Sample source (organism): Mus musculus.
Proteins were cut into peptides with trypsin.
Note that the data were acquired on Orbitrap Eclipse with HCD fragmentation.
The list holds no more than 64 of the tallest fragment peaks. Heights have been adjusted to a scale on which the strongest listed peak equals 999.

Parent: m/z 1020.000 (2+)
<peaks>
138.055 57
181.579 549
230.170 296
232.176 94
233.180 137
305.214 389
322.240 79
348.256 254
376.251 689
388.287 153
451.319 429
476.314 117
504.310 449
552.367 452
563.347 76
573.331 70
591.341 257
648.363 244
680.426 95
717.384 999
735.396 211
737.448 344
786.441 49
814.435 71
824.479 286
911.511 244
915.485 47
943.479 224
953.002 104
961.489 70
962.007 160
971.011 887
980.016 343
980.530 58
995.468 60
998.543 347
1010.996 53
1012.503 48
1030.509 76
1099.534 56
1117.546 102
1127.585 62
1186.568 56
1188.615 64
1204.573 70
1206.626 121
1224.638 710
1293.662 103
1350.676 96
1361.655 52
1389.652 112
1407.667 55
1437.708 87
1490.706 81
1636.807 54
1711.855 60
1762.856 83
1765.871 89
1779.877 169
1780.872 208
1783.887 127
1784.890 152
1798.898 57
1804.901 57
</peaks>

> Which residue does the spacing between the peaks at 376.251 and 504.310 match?
gap=128.059; residue=glutamine (Q); residue mass=128.059

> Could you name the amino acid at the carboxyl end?
Residue: lysine (K).

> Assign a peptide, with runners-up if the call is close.
[TMTpro]-AQSGS[Phospho]PESSSGQTK[TMTpro]
How sure: 0.98

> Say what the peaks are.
[(305.214, "whole tag"), (348.256, "a1"), (376.251, "b1"), (451.319, "y1"), (476.314, "a2"), (504.310, "b2"), (552.367, "y2"), (563.347, "a3"), (573.331, "b3-H2O"), (591.341, "b3"), (648.363, "b4"), (680.426, "y3"), (717.384, "b5-H3PO4"), (737.448, "y4"), (814.435, "b6-H3PO4"), (824.479, "y5"), (911.511, "y6"), (943.479, "b7-H3PO4"), (971.011, "p-H3PO4 2+"), (980.530, "y7-H2O"), (998.543, "y7"), (1010.996, "p-H2O 2+"), (1030.509, "b8-H3PO4"), (1117.546, "b9-H3PO4"), (1127.585, "y8"), (1204.573, "b10-H3PO4"), (1206.626, "y9-H2O"), (1224.638, "y9"), (1293.662, "y10-H3PO4"), (1350.676, "y11-H3PO4"), (1389.652, "b12-H3PO4"), (1437.708, "y12-H3PO4"), (1490.706, "b13-H3PO4")]

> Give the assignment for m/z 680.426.
The peak at m/z 680.426 is the ion y3, which here means the last 3 residues (QTK), charge 1+.

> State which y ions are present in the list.
y1, y2, y3, y4, y5, y6, y7, y8 and y9.